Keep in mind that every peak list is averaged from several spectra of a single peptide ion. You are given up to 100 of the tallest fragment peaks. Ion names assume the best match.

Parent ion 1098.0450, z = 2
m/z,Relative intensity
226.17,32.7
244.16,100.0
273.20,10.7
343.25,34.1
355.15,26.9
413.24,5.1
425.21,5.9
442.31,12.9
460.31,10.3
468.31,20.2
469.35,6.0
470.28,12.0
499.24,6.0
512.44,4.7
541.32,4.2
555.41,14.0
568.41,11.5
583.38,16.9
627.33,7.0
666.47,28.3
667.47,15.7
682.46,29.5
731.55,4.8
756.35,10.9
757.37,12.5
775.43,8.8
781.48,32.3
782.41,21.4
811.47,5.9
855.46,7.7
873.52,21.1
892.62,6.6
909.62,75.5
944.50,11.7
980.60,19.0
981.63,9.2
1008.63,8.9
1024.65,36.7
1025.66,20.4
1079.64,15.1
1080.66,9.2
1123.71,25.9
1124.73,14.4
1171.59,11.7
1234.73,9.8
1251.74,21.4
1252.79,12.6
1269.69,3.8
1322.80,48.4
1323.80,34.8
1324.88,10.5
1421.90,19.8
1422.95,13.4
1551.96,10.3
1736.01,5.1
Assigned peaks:
y3 +VPK	343.25
y5 +LV	555.41
y8 +PQE	909.62
y9 +D	1024.65
y10 +V	1123.71
y11 +Q	1251.74
y12 +A	1322.80
y13 +V	1421.90
y16 +GQE	1736.01
b4	460.31
b8	873.52
b9 +A	944.50
b11 +QV	1171.59
y4-NH3	425.21
y6-H2O	666.47
y8-NH3	892.62
y11-NH3	1234.73
b3-H2O	355.15
b5-H2O	499.24
b6-H2O	627.33
b7-H2O	756.35
b7-NH3	757.37
b8-H2O	855.46
b12-NH3	1269.69
b2-H2O or y2-H2O	226.17
b2 or y2	244.16
y4 or b4-H2O	442.31
y9 isotope	1025.66
y10 isotope	1124.73
y11 isotope	1252.79
y12 isotope	1323.80
y13 isotope	1422.95
Ranked matches: {"NEESGQEVAQVDPQELVVPK": "near certain"}
PTMs: none
Formula: C93H151N25O36
Calculated mass: 2194.0754 Da

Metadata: organism=Zea mays. Peptides were fragmented with HCD. Expect fragment mass errors of up to 0.5 m/z.